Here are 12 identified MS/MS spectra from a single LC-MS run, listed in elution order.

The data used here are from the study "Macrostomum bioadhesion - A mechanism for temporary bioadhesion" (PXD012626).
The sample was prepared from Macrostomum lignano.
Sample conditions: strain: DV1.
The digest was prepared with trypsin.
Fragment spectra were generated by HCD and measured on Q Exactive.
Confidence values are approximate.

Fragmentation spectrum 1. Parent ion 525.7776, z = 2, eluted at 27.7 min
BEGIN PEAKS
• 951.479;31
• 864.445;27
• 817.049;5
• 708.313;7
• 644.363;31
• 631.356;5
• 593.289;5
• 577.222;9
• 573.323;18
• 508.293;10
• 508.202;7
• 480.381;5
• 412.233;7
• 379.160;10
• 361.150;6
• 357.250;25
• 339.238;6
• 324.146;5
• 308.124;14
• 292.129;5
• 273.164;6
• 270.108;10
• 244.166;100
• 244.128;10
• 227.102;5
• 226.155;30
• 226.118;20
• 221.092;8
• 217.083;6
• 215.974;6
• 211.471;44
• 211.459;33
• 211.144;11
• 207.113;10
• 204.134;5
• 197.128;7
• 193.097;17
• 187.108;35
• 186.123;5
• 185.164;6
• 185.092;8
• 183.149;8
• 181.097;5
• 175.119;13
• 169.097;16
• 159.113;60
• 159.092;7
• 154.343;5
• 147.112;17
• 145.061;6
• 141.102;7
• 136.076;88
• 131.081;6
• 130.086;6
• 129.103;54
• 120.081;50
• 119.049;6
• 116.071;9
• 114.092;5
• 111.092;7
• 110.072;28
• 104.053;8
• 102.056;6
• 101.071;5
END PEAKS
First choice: VSGYASELPK
Confidence: 99%
Next best: none found
Modifications: none
Molecular formula: C47H75N11O16
Calculated monoisotopic mass: 1049.5393 Da
Bond coverage: 8 of 9
Identified fragments: 102.056 -> imm. E; 129.103 -> y(1)-H2O; 130.086 -> y(1)-NH3; 136.076 -> imm. Y; 145.061 -> int(SG); 147.112 -> y(1); 159.113 -> a(2); 169.097 -> b(2)-H2O; 183.149 -> int(LP-CO); 187.108 -> b(2); 193.097 -> int(GY-CO); 211.144 -> int(LP); 217.083 -> int(SE); 221.092 -> int(GY); 226.118 -> b(3)-H2O; 226.155 -> y(2)-H2O; 244.128 -> b(3); 244.166 -> y(2); 292.129 -> int(GYA); 308.124 -> int(SGY); 339.238 -> y(3)-H2O; 357.250 -> y(3); 379.160 -> int(SGYA); 573.323 -> y(5); 644.363 -> y(6); 864.445 -> y(8); 951.479 -> y(9)

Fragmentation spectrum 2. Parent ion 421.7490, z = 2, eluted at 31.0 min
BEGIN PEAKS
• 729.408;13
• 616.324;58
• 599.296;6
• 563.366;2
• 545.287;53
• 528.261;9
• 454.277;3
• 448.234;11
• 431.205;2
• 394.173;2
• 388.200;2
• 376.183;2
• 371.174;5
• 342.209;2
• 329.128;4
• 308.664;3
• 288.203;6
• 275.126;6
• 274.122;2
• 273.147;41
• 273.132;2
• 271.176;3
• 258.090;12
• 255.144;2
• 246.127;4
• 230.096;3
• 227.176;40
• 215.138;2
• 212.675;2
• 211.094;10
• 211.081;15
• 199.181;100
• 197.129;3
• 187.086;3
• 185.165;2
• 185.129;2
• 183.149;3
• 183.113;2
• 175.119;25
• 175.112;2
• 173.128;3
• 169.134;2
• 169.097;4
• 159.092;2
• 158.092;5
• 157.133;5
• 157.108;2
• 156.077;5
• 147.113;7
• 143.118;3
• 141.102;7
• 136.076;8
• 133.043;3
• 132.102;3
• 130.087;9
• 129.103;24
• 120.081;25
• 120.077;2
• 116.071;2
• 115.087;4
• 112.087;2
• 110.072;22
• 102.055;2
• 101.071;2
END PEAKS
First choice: LLAPC(+57.02)LR
Confidence: 99%
Next best: none found
Modifications: carbamidomethylation on C5
Molecular formula: C37H67N11O9S
Calculated monoisotopic mass: 841.4844 Da
Bond coverage: 6 of 6
Identified fragments: 112.087 -> imm. R-NH3; 133.043 -> imm. C(cam); 141.102 -> int(AP-CO); 157.108 -> y(1)-H2O; 157.133 -> int(LA-CO); 158.092 -> y(1)-NH3; 169.097 -> int(AP); 175.119 -> y(1); 185.129 -> int(LA); 199.181 -> a(2); 227.176 -> b(2); 230.096 -> int(PC(+57.02)-CO); 246.127 -> int(C(+57.02)L-CO); 258.090 -> int(PC(+57.02)); 271.176 -> y(2)-NH3; 273.147 -> y(4)++; 274.122 -> int(C(+57.02)L); 288.203 -> y(2); 308.664 -> y(5)++; 329.128 -> int(APC(+57.02)); 371.174 -> int(PC(+57.02)L); 431.205 -> y(3)-NH3; 448.234 -> y(3); 528.261 -> y(4)-NH3; 545.287 -> y(4); 599.296 -> y(5)-NH3; 616.324 -> y(5); 729.408 -> y(6)

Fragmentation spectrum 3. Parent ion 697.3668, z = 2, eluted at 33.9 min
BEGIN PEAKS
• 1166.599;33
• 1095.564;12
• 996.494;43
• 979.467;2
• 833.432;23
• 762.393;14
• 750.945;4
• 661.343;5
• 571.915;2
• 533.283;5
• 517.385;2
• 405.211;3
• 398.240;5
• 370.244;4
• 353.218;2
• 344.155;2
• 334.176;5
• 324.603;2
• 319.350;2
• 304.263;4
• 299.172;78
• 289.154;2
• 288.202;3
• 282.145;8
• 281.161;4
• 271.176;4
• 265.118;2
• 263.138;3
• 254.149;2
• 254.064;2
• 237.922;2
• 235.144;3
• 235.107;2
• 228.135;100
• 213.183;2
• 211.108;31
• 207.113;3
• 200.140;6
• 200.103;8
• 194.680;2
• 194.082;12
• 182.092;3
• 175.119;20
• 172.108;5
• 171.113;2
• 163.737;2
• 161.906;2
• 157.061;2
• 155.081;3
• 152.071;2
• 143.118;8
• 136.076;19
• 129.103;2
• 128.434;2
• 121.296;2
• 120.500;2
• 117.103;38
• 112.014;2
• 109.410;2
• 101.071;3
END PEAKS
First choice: VQAVYATQNMLR
Confidence: 99%
Next best: none found
Modifications: none
Molecular formula: C60H100N18O18S
Calculated monoisotopic mass: 1392.7184 Da
Bond coverage: 9 of 11
Identified fragments: 101.071 -> imm. Q; 136.076 -> imm. Y; 143.118 -> int(AV-CO); 171.113 -> int(AV); 172.108 -> int(QA-CO); 175.119 -> y(1); 200.103 -> int(QA); 200.140 -> a(2); 207.113 -> int(YA-CO); 211.108 -> b(2)-NH3; 228.135 -> b(2); 235.107 -> int(YA); 235.144 -> int(VY-CO); 263.138 -> int(VY); 271.176 -> a(3); 281.161 -> b(3)-H2O; 282.145 -> b(3)-NH3; 288.202 -> y(2); 299.172 -> b(3); 334.176 -> int(AVY); 344.155 -> int(TQN); 370.244 -> a(4); 398.240 -> b(4); 405.211 -> int(AVYA); 533.283 -> y(4); 661.343 -> y(5); 762.393 -> y(6); 833.432 -> y(7); 979.467 -> y(8)-NH3; 996.494 -> y(8); 1095.564 -> y(9); 1166.599 -> y(10)

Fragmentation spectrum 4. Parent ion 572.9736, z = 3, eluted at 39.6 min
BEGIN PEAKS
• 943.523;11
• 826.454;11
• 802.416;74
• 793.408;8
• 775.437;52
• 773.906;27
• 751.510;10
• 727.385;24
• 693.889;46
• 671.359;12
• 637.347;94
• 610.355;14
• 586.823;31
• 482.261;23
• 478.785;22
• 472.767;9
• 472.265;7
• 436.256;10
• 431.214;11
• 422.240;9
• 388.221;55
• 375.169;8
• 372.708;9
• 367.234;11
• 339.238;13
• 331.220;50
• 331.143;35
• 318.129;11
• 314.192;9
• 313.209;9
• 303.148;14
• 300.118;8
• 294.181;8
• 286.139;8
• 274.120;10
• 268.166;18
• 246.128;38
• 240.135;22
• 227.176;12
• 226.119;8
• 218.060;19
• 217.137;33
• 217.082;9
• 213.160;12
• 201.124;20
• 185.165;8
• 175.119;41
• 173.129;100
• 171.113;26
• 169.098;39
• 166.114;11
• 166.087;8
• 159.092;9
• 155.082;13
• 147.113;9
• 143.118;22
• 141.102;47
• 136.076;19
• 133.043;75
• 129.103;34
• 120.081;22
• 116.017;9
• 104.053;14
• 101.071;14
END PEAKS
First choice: LGC(+57.02)LTSEIVGLQDRR
Confidence: 99%
Next best: none found
Modifications: carbamidomethylation on C3
Molecular formula: C71H125N23O24S
Calculated monoisotopic mass: 1715.8989 Da
Bond coverage: 10 of 14
Identified fragments: 101.071 -> imm. Q; 133.043 -> imm. C(cam); 143.118 -> a(2); 166.114 -> y(2)++; 171.113 -> b(2); 175.119 -> y(1); 300.118 -> int(TSE-H2O); 303.148 -> a(3); 313.209 -> y(2)-H2O; 314.192 -> y(2)-NH3; 318.129 -> int(TSE); 331.143 -> b(3); 331.220 -> y(2); 372.708 -> y(6)++; 375.169 -> int(C(+57.02)LT); 422.240 -> y(7)++; 431.214 -> int(LTSE); 478.785 -> y(8)++; 586.823 -> y(10)++; 637.347 -> y(11)++; 693.889 -> y(12)++; 727.385 -> y(6)-NH3; 773.906 -> y(13)++; 793.408 -> y(14)-H2O++; 802.416 -> y(14)++; 826.454 -> y(7)-NH3

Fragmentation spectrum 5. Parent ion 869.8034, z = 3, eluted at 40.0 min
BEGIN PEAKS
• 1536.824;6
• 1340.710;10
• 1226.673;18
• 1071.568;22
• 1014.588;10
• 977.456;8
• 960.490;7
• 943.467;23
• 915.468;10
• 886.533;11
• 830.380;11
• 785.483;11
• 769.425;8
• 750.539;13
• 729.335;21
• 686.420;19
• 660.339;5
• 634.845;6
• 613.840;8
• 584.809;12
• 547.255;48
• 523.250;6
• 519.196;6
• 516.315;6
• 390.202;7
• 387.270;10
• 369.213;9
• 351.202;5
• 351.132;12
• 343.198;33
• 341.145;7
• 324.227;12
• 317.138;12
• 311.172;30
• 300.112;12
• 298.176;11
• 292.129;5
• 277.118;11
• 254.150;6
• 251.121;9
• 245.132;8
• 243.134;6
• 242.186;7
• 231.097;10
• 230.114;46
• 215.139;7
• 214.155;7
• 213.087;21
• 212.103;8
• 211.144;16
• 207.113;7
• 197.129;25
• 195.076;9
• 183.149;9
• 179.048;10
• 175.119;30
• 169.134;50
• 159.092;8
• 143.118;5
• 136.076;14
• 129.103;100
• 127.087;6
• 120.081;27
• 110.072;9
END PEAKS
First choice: C(+57.02)RPSLDTLKPVNPDQTVGIEIVR
Confidence: 99%
Next best: none found
Modifications: carbamidomethylation on C1
Molecular formula: C112H191N33O36S
Calculated monoisotopic mass: 2606.3850 Da
Bond coverage: 15 of 22
Identified fragments: 175.119 -> y(1); 298.176 -> int(PSL); 300.112 -> b(2)-NH3; 311.172 -> int(PVN); 317.138 -> b(2); 341.145 -> int(PDQ); 387.270 -> y(3); 516.315 -> y(4); 523.250 -> int(PVNPD); 584.809 -> b(10)++; 613.840 -> y(11)++; 686.420 -> y(6); 729.335 -> b(6); 785.483 -> y(7); 830.380 -> b(7); 886.533 -> y(8); 915.468 -> a(8); 943.467 -> b(8); 1014.588 -> y(9); 1071.568 -> b(9); 1226.673 -> y(11); 1340.710 -> y(12); 1536.824 -> y(14)

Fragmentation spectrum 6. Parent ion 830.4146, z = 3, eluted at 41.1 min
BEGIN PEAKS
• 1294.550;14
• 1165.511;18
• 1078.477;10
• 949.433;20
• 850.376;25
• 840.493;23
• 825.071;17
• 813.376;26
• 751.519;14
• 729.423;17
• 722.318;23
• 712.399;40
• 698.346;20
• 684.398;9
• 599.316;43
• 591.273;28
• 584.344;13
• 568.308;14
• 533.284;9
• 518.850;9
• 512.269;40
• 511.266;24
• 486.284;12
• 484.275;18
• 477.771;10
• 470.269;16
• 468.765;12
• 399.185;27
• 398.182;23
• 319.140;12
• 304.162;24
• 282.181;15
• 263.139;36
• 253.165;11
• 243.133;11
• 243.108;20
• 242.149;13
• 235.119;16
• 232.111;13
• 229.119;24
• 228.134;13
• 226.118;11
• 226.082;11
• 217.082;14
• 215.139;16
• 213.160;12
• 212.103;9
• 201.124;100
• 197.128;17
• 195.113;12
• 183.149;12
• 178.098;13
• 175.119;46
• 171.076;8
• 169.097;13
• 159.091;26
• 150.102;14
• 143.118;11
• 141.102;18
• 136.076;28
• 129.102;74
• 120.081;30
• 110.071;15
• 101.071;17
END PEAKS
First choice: LRAEEIKNQLESEVQMSAEER
Confidence: 99%
Next best: none found
Modifications: none
Molecular formula: C102H173N31O39S
Calculated monoisotopic mass: 2488.2228 Da
Bond coverage: 14 of 20
Identified fragments: 101.071 -> imm. Q; 175.119 -> y(1); 253.165 -> b(2)-NH3; 304.162 -> y(2); 468.765 -> b(8)-H2O++; 470.269 -> b(4); 477.771 -> b(8)++; 533.284 -> b(9)-NH3++; 591.273 -> y(5); 599.316 -> b(5); 712.399 -> b(6); 722.318 -> y(6); 840.493 -> b(7); 850.376 -> y(7); 949.433 -> y(8); 1078.477 -> y(9); 1165.511 -> y(10); 1294.550 -> y(11)

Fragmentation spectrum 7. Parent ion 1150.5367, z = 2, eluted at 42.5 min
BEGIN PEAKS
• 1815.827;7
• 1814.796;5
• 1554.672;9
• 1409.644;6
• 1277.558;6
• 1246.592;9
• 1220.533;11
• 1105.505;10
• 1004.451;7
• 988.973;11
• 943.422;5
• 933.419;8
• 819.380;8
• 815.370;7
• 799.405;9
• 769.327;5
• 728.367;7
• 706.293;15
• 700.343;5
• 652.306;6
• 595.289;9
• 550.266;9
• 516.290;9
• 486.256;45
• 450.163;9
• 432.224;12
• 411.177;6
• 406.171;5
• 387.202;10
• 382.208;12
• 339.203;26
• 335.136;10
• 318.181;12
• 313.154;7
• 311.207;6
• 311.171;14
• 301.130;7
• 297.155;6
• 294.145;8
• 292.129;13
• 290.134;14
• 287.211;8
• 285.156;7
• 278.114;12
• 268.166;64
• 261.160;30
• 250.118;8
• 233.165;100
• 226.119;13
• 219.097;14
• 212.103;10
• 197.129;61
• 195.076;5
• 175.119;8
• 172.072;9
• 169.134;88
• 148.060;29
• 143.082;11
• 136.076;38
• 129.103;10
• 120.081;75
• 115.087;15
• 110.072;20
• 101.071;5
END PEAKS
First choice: FIGNYDTANLHYQYNPVAAE
Confidence: 99%
Next best: none found
Modifications: none
Molecular formula: C105H146N26O33
Calculated monoisotopic mass: 2299.0546 Da
Bond coverage: 10 of 19
Identified fragments: 101.071 -> imm. Q; 110.072 -> imm. H; 115.087 -> int(AA-CO); 120.081 -> imm. F; 136.076 -> imm. Y; 143.082 -> int(AA); 148.060 -> y(1); 169.134 -> int(PV-CO); 172.072 -> int(GN); 197.129 -> int(PV); 212.103 -> int(NP); 219.097 -> y(2); 233.165 -> a(2); 250.118 -> int(NY-CO); 261.160 -> b(2); 268.166 -> int(PVA); 278.114 -> int(NY); 285.156 -> int(IGN); 290.134 -> y(3); 292.129 -> int(YQ); 301.130 -> int(HY); 311.171 -> int(NPV); 318.181 -> b(3); 335.136 -> int(GNY); 339.203 -> int(PVAA); 382.208 -> int(NPVA); 406.171 -> int(QYN); 432.224 -> b(4); 450.163 -> int(GNYD); 486.256 -> y(5); 595.289 -> b(5); 1246.592 -> b(11); 1409.644 -> b(12); 1814.796 -> b(15)

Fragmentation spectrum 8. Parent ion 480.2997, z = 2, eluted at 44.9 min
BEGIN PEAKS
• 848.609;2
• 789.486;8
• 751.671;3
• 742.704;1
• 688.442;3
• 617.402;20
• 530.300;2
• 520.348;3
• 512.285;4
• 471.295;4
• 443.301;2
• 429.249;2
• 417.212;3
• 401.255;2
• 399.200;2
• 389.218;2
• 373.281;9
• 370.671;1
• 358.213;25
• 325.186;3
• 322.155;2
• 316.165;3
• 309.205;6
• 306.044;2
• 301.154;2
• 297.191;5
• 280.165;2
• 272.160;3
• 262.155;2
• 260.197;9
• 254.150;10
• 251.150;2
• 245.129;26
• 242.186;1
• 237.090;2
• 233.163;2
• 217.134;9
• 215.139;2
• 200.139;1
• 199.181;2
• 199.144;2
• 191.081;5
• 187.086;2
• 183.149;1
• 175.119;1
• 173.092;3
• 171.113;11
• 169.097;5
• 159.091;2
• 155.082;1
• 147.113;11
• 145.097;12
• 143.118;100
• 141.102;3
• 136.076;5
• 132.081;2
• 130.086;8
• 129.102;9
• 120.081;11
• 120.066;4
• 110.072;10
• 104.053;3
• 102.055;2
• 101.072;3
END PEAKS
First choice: GITAPFLLK
Confidence: 99%
Next best: none found
Modifications: none
Molecular formula: C47H78N10O11
Calculated monoisotopic mass: 958.5852 Da
Bond coverage: 7 of 8
Identified fragments: 120.081 -> imm. F; 129.102 -> y(1)-H2O; 130.086 -> y(1)-NH3; 141.102 -> int(AP-CO); 143.118 -> a(2); 145.097 -> int(TA-CO); 147.113 -> y(1); 155.082 -> int(TA-H2O); 169.097 -> int(AP); 171.113 -> b(2); 173.092 -> int(TA); 215.139 -> int(IT); 217.134 -> int(PF-CO); 242.186 -> y(2)-H2O; 245.129 -> int(PF); 254.150 -> b(3)-H2O; 260.197 -> y(2); 272.160 -> b(3); 309.205 -> y(5)++; 316.165 -> int(APF); 325.186 -> b(4)-H2O; 358.213 -> int(PFL); 373.281 -> y(3); 417.212 -> int(TAPF); 429.249 -> int(APFL); 471.295 -> precursor-H2O++; 520.348 -> y(4); 617.402 -> y(5); 688.442 -> y(6); 789.486 -> y(7)

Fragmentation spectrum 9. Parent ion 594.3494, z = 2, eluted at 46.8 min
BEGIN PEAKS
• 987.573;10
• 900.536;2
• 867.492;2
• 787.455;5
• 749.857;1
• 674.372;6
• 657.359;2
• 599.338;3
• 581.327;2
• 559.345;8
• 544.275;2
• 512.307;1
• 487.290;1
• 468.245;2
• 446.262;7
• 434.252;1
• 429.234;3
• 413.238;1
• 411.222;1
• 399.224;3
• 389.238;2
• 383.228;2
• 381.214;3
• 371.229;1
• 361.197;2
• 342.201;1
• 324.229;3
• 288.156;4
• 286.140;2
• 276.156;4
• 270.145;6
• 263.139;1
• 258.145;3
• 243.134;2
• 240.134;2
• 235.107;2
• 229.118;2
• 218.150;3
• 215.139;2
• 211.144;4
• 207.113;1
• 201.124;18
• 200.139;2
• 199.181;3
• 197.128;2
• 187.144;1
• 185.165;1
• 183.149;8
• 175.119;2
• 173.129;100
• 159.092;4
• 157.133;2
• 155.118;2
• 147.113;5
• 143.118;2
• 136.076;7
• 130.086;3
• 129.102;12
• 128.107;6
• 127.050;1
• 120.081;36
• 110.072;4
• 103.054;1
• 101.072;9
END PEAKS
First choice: TVSLIDLGLEK
Confidence: 99%
Next best: none found
Modifications: none
Molecular formula: C53H94N12O18
Calculated monoisotopic mass: 1186.6809 Da
Bond coverage: 9 of 10
Identified fragments: 129.102 -> y(1)-H2O; 130.086 -> y(1)-NH3; 147.113 -> y(1); 173.129 -> a(2); 201.124 -> b(2); 215.139 -> int(LE-CO); 229.118 -> int(ID); 243.134 -> int(LE); 258.145 -> y(2)-H2O; 270.145 -> b(3)-H2O; 276.156 -> y(2); 286.140 -> int(DLG); 288.156 -> b(3); 342.201 -> int(LID); 371.229 -> y(3)-H2O; 383.228 -> b(4)-H2O; 389.238 -> y(3); 399.224 -> int(IDLG); 413.238 -> int(LGLE); 429.234 -> y(4)-NH3; 446.262 -> y(4); 559.345 -> y(5); 674.372 -> y(6); 787.455 -> y(7); 900.536 -> y(8); 987.573 -> y(9)

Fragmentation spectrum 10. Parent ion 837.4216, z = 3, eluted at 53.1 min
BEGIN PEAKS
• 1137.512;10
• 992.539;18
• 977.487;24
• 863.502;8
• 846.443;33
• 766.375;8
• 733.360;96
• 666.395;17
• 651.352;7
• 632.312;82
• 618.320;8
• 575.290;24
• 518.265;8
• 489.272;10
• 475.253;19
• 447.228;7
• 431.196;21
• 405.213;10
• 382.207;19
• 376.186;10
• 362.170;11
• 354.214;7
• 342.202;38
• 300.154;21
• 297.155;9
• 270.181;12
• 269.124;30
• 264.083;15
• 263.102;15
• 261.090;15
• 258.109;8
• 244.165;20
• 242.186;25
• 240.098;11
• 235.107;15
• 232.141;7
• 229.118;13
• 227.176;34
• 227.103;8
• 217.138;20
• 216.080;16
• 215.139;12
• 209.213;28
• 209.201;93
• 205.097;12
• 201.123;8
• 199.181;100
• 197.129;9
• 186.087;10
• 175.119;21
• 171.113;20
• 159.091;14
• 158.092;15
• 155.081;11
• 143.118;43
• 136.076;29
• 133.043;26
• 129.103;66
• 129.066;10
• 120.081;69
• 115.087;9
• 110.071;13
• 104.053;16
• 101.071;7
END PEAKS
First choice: IIDFVKFEPGNLC(+57.02)MITGGANTGR
Confidence: 99%
Next best: none found
Modifications: carbamidomethylation on C13
Molecular formula: C110H176N30O33S2
Calculated monoisotopic mass: 2509.2458 Da
Bond coverage: 15 of 22
Identified fragments: 101.071 -> int(GA-CO); 104.053 -> imm. M; 120.081 -> imm. F; 129.066 -> int(GA); 133.043 -> imm. C(cam); 155.081 -> int(PG); 158.092 -> y(1)-NH3; 175.119 -> y(1); 186.087 -> int(AN); 197.129 -> int(IT-H2O); 199.181 -> a(2); 201.123 -> int(ID-CO); 215.139 -> int(IT); 227.103 -> int(EP); 227.176 -> b(2); 229.118 -> int(ID); 232.141 -> y(2); 235.107 -> int(DF-CO); 263.102 -> int(DF); 269.124 -> int(PGN); 342.202 -> b(3); 362.170 -> int(DFV); 376.186 -> int(IDF); 382.207 -> int(PGNL); 405.213 -> int(KFE); 431.196 -> int(FEPG); 447.228 -> y(4); 475.253 -> int(IDFV); 489.272 -> b(4); 518.265 -> y(5); 575.290 -> y(6); 632.312 -> y(7); 733.360 -> y(8); 846.443 -> y(9); 863.502 -> b(7); 977.487 -> y(10); 992.539 -> b(8); 1137.512 -> y(11)

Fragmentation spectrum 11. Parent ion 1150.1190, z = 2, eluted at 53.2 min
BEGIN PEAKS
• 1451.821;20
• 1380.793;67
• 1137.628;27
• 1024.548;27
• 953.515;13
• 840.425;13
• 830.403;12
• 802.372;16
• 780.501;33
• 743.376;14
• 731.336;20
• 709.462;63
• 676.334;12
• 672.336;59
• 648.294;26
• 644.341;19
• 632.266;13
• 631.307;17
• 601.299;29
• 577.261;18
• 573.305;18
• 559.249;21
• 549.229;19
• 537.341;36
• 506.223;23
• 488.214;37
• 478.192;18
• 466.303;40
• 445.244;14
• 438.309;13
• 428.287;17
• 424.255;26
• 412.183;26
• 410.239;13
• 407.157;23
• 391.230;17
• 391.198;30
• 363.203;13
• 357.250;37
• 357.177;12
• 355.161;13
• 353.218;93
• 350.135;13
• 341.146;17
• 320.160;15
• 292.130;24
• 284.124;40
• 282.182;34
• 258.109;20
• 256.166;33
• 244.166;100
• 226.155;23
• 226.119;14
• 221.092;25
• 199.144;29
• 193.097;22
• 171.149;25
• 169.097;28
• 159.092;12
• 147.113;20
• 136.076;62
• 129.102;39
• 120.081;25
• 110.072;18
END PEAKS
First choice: VVGYADAATAPADFGIAPALAIPK
Confidence: 90%
Next best: none found
Modifications: none
Molecular formula: C107H167N25O31
Calculated monoisotopic mass: 2298.2260 Da
Bond coverage: 11 of 23
Identified fragments: 120.081 -> imm. F; 129.102 -> y(1)-H2O; 136.076 -> imm. Y; 147.113 -> y(1); 171.149 -> a(2); 199.144 -> b(2); 226.155 -> y(2)-H2O; 244.166 -> y(2); 256.166 -> b(3); 258.109 -> int(ADA); 282.182 -> int(IAP); 284.124 -> int(PAD); 292.130 -> int(GYA); 320.160 -> int(VGY); 350.135 -> int(YAD); 353.218 -> int(IAPA); 355.161 -> int(APAD); 357.250 -> y(3); 391.198 -> int(VGYA); 407.157 -> int(GYAD); 428.287 -> y(4); 466.303 -> int(PALAI); 488.214 -> int(PADFG); 601.299 -> int(PADFGI); 676.334 -> b(7); 709.462 -> y(7); 780.501 -> y(8); 830.403 -> b(9)-H2O; 1380.793 -> y(14); 1451.821 -> y(15)

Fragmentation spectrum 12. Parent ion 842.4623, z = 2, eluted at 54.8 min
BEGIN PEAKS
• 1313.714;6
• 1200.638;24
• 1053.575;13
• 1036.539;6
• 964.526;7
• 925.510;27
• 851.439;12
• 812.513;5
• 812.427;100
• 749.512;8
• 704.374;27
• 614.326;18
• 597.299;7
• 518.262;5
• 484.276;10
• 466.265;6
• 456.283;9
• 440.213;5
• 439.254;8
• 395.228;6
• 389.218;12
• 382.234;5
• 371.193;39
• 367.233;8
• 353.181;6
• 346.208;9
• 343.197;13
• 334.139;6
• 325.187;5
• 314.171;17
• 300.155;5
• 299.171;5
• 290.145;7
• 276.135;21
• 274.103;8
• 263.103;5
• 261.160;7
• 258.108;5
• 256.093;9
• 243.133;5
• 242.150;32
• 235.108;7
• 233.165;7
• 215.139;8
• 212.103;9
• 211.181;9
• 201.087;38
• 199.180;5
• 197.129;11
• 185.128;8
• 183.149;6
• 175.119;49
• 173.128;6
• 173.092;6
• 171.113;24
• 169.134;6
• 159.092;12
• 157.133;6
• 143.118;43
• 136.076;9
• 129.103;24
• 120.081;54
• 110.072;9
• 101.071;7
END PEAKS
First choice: GIAEIFQLPTPNIDR
Confidence: 90%
Next best: none found
Modifications: none
Molecular formula: C76H122N20O23
Calculated monoisotopic mass: 1682.8992 Da
Bond coverage: 10 of 14
Identified fragments: 101.071 -> imm. Q; 120.081 -> imm. F; 143.118 -> a(2); 157.133 -> int(IA-CO); 171.113 -> b(2); 173.092 -> int(AE-CO); 175.119 -> y(1); 185.128 -> int(IA); 201.087 -> int(AE); 212.103 -> int(PN); 215.139 -> int(EI-CO); 233.165 -> int(IF-CO); 242.150 -> b(3); 243.133 -> int(EI); 261.160 -> int(IF); 276.135 -> int(FQ); 290.145 -> y(2); 314.171 -> int(IAE); 325.187 -> int(PNI); 343.197 -> a(4); 353.181 -> b(4)-H2O; 371.193 -> b(4); 389.218 -> int(IFQ); 440.213 -> int(PNID); 456.283 -> a(5); 466.265 -> b(5)-H2O; 484.276 -> b(5); 518.262 -> int(EIFQ); 597.299 -> y(5)-NH3; 614.326 -> y(5); 812.427 -> y(7); 925.510 -> y(8); 1036.539 -> y(9)-NH3; 1053.575 -> y(9); 1200.638 -> y(10); 1313.714 -> y(11)